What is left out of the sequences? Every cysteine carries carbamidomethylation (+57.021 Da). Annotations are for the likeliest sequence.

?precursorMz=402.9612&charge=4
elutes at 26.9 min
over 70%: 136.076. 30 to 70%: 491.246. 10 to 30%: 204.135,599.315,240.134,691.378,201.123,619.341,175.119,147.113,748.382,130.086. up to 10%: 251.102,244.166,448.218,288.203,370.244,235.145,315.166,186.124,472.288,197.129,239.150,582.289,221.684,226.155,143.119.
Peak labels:
147.113 → y1 +K
204.135 → y2 +G
491.246 → y5 +GTQ[Deamidated]
619.341 → y6 +K
748.382 → y7 +E
370.244 → b3 +KQI
599.315 → b5 +ND
130.086 → y1-NH3
186.124 → y2-H2O
315.166 → y3-H2O
239.150 → b2-H2O
240.134 → b2-NH3
582.289 → b5-NH3
136.076 → Imm-Y
Proposed peptide: KQINDYVEKGTQ[Deamidated]GK, 95%
PTMs: deamidation on Q12; Formula: C69H113N19O25; Monoisotopic mass: 1607.8155 Da; Mass error: +0.1 ppm; Intensity explained: 72%; Cleavages seen: 7 of 13; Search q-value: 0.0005; Source protein: Alpha-1-antitrypsin (SERPINA1, P01009); Protein positions: 179-192; Organism: Homo sapiens

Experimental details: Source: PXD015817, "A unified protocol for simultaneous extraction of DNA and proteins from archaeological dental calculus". Sample species: Homo sapiens. The sample: material: archaeological dental calculus. Protease: trypsin. The mass spectrometer was Q Exactive.